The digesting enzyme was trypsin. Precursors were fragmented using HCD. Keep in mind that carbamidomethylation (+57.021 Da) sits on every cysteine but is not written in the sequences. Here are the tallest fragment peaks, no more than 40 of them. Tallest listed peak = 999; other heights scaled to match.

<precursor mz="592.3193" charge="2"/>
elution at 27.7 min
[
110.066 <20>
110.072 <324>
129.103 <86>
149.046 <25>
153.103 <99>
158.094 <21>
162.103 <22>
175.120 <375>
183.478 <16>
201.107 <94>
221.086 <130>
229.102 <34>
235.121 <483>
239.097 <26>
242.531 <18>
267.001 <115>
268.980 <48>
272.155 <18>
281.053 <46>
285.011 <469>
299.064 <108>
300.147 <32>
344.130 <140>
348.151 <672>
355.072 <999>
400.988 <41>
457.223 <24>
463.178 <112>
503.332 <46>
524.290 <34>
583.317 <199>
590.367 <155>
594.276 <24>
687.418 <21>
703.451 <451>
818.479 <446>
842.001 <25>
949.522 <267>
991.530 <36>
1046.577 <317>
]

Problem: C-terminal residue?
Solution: Arginine, i.e. R.

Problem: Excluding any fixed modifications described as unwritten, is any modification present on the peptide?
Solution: Modifications to report: none.

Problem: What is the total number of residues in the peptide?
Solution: Residue count: 10.

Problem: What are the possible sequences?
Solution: HPMDLSTVKR
Certainty: very high, 99%

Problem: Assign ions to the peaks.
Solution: b3-H2O (348.151), b2 (235.121), y6 (703.451), y7 (818.479), y1 (175.120), immonium H (110.072), y9 (1046.577), y8 (949.522), prec-H2O²⁺ (583.317), y5 (590.367), int. PMD (344.130), b4-H2O (463.178), int. PM-CO (201.107), y4 (503.332), int. PM (229.102), b5 (594.276), y1-NH3 (158.094)

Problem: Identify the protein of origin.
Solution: Bromodomain-containing protein 2 (BRD2, P25440), residues 392 to 401 (not unique: other genes encoding it, 1).

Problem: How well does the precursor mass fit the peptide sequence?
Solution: +5.2 ppm, based on a calculated m/z of 592.3162.